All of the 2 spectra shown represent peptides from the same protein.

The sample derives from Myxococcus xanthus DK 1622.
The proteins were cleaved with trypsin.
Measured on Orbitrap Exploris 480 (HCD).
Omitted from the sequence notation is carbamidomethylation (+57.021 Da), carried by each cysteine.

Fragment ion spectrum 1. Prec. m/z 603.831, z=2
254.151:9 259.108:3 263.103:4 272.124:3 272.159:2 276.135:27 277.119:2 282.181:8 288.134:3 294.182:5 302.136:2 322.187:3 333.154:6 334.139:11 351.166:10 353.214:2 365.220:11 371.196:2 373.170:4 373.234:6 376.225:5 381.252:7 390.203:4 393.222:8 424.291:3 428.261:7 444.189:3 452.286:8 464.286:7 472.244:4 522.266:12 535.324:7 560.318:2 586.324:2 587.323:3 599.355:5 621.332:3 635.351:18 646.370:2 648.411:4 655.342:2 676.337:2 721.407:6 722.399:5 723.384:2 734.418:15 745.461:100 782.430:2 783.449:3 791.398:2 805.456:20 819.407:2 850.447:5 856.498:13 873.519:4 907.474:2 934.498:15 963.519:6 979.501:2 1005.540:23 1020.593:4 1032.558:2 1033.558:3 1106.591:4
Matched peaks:
y2	294.182
y3	365.220
y4	464.286
y5	535.324
y6	648.411
y7	745.461
y7++	373.234
y8	873.519
y9	1020.593
b3	334.139
y8-NH3	856.498
b4-H2O	444.189
internal PLA	282.181
internal PLAV	381.252
internal PLAVA	452.286
internal PLAVAF	599.355
Potential peptides:
* ADFQPLAVAFK | very high

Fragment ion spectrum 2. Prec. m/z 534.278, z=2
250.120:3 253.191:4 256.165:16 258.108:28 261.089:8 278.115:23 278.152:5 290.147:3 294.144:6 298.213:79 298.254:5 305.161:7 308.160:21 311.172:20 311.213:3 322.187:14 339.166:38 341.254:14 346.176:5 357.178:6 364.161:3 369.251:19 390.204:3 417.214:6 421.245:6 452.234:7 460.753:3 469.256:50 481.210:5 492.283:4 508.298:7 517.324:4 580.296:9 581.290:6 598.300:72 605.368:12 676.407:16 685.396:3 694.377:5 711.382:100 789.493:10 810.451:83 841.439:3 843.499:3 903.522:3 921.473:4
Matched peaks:
y2	322.187
y3	469.256
y4	598.300
y5	711.382
y6	810.451
b2	258.108
b3	357.178
y2-NH3	305.161
y7-H2O++	460.753
b3-H2O	339.166
b5-H2O	581.290
internal LEF	390.204
Potential peptides:
* EQVLEFFR | very high

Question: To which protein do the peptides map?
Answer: Glycine--tRNA ligase beta subunit (glyS, Q1D7R9).

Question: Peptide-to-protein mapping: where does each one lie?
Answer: EQVLEFFR (529-536), ADFQPLAVAFK (580-590).

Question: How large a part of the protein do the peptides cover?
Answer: Of the 703 residues in the protein, the peptides cover 19, or 3%.